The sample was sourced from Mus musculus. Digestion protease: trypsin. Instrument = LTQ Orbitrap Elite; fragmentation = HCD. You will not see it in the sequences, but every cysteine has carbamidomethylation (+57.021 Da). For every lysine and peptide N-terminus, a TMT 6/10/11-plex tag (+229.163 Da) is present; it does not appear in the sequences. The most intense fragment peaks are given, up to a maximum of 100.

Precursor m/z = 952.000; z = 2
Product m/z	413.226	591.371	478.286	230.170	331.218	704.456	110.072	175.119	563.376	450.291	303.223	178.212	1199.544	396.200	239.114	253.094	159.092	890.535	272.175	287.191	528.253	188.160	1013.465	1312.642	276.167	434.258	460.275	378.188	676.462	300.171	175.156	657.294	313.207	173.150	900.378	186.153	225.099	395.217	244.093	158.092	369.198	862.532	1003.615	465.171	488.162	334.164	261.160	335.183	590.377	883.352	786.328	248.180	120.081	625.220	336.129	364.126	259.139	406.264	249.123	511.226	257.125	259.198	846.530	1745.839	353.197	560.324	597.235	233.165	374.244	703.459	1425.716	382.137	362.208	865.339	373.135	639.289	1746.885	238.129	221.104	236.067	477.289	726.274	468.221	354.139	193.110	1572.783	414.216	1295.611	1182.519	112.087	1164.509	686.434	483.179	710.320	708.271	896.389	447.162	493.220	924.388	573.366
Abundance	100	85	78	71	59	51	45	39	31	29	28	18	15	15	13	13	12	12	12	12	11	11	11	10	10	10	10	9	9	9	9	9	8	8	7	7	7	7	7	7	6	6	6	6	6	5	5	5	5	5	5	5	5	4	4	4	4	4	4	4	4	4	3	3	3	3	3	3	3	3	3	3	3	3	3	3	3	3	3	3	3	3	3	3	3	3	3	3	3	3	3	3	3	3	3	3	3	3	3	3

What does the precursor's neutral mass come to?
From (m/z − 1.00728) × 2 we get 1901.985 Da.

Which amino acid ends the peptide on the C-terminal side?
Arginine (R)

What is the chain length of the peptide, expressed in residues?
13 residues long.

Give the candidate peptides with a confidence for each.
TFLIWINEEDHTR
Match confidence: very strong

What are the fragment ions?
- y1, 175.119
- y2, 276.167
- y3, 413.226
- y4, 528.253
- y5, 657.294
- y7, 900.378
- y8, 1013.465
- y9, 1199.544
- y11, 1425.716
- y12, 1572.783
- b1, 331.218
- b2, 478.286
- b3, 591.371
- b4, 704.456
- b5, 890.535
- b6, 1003.615
- y1-NH3, 158.092
- y2-NH3, 259.139
- y3-H2O, 395.217
- y3-NH3, 396.200
- y4-NH3, 511.226
- y5-H2O, 639.289
- y7-NH3, 883.352
- y9-NH3, 1182.519
- y10-NH3, 1295.611
- b2-H2O, 460.275
- b3-H2O, 573.366
- a1, 303.223
- a2, 450.291
- a3, 563.376
- a4, 676.462
- int. HT-H2O, 221.104
- int. DH-CO, 225.099
- int. FL-CO, 233.165
- int. HT, 239.114
- int. NE, 244.093
- int. DH, 253.094
- int. FL, 261.160
- int. IW-CO, 272.175
- int. IW, 300.171
- int. DHT-H2O, 336.129
- int. DHT, 354.139
- int. EDH-H2O, 364.126
- int. NEE, 373.135
- int. FLI, 374.244
- int. EDH, 382.137
- int. WIN, 414.216
- int. NEED, 488.162
- int. FLIW, 560.324
- immonium H, 110.072
- immonium R-NH3, 112.087
- immonium F, 120.081
- immonium W, 159.092
- cleaved tag, 230.170

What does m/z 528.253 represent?
The ion observed at m/z 528.253 is y4. It represents the last 4 residues (DHTR), charge 1+.

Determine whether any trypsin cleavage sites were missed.
Count: 0.

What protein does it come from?
Creatine kinase S-type, mitochondrial (Ckmt2, Q6P8J7), residues 258 to 270.